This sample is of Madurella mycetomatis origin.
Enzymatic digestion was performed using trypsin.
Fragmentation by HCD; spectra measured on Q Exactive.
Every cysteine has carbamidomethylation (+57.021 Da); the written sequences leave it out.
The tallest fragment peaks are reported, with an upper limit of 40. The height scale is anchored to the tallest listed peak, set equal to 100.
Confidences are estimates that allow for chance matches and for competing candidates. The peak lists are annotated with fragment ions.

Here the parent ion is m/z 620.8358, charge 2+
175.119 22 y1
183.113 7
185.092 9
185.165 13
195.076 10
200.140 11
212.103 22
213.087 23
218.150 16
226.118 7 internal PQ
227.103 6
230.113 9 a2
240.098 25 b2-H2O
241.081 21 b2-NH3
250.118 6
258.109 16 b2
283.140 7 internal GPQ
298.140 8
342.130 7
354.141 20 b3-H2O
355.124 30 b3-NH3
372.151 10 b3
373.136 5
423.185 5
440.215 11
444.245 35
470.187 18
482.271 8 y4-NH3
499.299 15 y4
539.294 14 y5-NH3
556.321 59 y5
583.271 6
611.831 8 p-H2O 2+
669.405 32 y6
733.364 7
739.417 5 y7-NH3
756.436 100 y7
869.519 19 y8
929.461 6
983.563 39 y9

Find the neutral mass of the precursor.
Neutral mass = 2 × (m/z − 1.00728) = 1239.657 Da.

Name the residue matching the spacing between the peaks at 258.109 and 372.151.
Gap of 114.042 observed, consistent with residue mass 114.043 for asparagine (N).

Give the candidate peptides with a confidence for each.
QENISLGPQVR
Reliability: 99%
Close rivals: none

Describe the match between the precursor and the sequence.
The mass error is -0.1 ppm, as the calculated m/z is 620.8359.

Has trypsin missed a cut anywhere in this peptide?
No missed sites.

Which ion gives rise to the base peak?
The ion y7 gives the peak at m/z 756.436; it corresponds to the last 7 residues (SLGPQVR), charge 1+.